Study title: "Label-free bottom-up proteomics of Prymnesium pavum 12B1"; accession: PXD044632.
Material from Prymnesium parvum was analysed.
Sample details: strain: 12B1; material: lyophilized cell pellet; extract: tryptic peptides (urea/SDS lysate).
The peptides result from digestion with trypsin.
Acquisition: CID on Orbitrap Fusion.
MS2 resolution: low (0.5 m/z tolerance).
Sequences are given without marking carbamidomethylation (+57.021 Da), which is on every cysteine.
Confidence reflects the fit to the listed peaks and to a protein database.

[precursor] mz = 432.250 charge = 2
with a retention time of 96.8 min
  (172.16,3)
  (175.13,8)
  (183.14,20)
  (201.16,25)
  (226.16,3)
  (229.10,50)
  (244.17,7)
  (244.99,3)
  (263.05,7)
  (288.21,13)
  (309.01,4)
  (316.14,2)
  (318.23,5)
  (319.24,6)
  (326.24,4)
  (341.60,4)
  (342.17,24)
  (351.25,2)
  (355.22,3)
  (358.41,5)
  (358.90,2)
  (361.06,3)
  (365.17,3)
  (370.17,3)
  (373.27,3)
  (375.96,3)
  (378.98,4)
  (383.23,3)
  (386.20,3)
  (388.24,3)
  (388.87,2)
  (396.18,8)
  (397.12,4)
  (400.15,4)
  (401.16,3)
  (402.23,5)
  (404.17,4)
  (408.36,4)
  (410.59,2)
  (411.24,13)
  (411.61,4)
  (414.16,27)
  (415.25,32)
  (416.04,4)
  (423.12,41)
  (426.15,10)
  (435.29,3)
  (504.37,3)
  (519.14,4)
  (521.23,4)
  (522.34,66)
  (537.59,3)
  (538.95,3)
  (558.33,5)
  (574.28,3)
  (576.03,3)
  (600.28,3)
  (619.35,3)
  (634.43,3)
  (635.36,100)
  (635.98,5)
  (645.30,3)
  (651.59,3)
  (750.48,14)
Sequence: LDLSFIR - 0.98
Elemental formula: C40H66N10O11
Explained intensity: 58%
Cleavages seen: 6 of 6
Order not shown by the fragments: none
Annotated peaks:
* 175.13 = y(1)
* 288.21 = y(2)
* 435.29 = y(3)
* 522.34 = y(4)
* 635.36 = y(5)
* 750.48 = y(6)
* 229.10 = b(2)
* 342.17 = b(3)
* 504.37 = y(4)-H2O
* 411.24 = b(4)-H2O
* 558.33 = b(5)-H2O
* 201.16 = a(2)
* 423.12 = prec-H2O++